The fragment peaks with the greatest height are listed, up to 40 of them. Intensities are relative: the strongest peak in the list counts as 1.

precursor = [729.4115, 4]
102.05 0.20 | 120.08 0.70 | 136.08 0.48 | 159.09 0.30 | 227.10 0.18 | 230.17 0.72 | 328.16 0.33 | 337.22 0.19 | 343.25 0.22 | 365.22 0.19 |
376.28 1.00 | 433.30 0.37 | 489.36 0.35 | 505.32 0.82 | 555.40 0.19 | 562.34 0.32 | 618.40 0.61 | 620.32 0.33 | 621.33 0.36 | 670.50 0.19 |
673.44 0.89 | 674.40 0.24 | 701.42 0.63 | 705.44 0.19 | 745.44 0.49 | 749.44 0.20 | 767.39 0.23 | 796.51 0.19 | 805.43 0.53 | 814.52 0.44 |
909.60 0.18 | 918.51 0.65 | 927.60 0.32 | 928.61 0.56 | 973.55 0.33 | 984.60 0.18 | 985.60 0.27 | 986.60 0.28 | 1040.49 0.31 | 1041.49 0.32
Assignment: (tmt)-IADFELPAITMPEQTIEIPSIK(tmt) - probable
Modifications: a TMT 6/10/11-plex tag on the N-terminus and a TMT 6/10/11-plex tag on K22 | Molecular formula: C128[13C]8H222N26[15N]2O39S | Precursor error: -0.3 ppm | Share of listed intensity explained: 35% | Cleavages seen: 6 of 21 | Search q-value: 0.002 | Organism: Felis catus | Order not shown by the fragments: A2-E5, P7-I18, P19-S20
Peak labels:
102.05 0.20 imm(E) | 120.08 0.70 imm(F) | 136.08 0.48 none | 159.09 0.30 none | 227.10 0.18 none | 230.17 0.72 cleaved tag | 328.16 0.33 none | 337.22 0.19 y4++ | 343.25 0.22 b1 | 365.22 0.19 none |
376.28 1.00 y1 | 433.30 0.37 none | 489.36 0.35 y2 | 505.32 0.82 none | 555.40 0.19 none | 562.34 0.32 none | 618.40 0.61 none | 620.32 0.33 none | 621.33 0.36 none | 670.50 0.19 none |
673.44 0.89 y4 | 674.40 0.24 none | 701.42 0.63 none | 705.44 0.19 none | 745.44 0.49 none | 749.44 0.20 none | 767.39 0.23 none | 796.51 0.19 none | 805.43 0.53 b5 | 814.52 0.44 none |
909.60 0.18 none | 918.51 0.65 b6 | 927.60 0.32 none | 928.61 0.56 none | 973.55 0.33 none | 984.60 0.18 none | 985.60 0.27 none | 986.60 0.28 none | 1040.49 0.31 none | 1041.49 0.32 none
Likely co-fragmented peptide: (tmt)-EFNFASDVLDYWTQM(ox)EQEGK(tmt), 4+, precursor 728.60. Ions: y2 = 433.30; y3 = 562.34; b3 = 620.32; b4 = 767.39; b7 = 1040.49

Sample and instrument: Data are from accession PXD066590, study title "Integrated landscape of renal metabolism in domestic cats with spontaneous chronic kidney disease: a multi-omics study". The origin of the sample is Felis catus. Digested with trypsin. Mass spectrometer used: Orbitrap Fusion Lumos.